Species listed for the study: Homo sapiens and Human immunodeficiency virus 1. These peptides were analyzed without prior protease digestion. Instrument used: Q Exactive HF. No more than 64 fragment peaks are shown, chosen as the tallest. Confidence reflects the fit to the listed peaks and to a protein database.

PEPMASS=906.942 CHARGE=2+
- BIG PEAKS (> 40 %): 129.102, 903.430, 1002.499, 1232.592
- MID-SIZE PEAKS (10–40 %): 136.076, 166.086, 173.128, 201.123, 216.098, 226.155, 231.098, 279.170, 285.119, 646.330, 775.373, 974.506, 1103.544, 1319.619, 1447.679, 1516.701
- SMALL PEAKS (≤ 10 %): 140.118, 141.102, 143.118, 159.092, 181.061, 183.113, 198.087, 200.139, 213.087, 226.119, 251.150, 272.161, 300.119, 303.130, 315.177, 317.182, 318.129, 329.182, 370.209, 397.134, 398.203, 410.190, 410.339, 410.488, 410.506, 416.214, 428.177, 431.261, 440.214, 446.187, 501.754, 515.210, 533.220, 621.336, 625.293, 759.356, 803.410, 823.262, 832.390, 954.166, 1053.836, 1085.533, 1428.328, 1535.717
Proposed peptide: SARSPFEGAVTESQSLF
ID confidence: confident
Alternatives: none
Molecular formula: C79H121N21O28 | Intensity explained: 62% | Bonds covered: 12 of 16 | From protein: CCR4-NOT transcription complex subunit 4 (CNOT4, O95628) | Precursor neutral mass: 1811.869 Da | Order not shown by the fragments: S1-R3, S4-F6
Fragment annotation: y1 = 166.086 | int(VT-CO) = 173.128 | int(VT-H2O) = 183.113 | int(SQ-H2O) = 198.087 | int(VT) = 201.123 | int(TE-H2O) = 213.087 | int(SQ) = 216.098 | int(TE) = 231.098 | int(AVT) = 272.161 | y2 = 279.170 | int(SQS-H2O) = 285.119 | int(TES-H2O) = 300.119 | int(SQS) = 303.130 | b3 = 315.177 | int(TES) = 318.129 | int(QSL) = 329.182 | int(SQSL) = 416.214 | int(TESQ) = 446.187 | b10²⁺ = 501.754 | b6 = 646.330 | b7 = 775.373 | b8 = 832.390 | b9 = 903.430 | a10 = 974.506 | b10 = 1002.499 | b11-H2O = 1085.533 | b11 = 1103.544 | b12 = 1232.592 | b13 = 1319.619 | b14 = 1447.679 | b15-H2O = 1516.701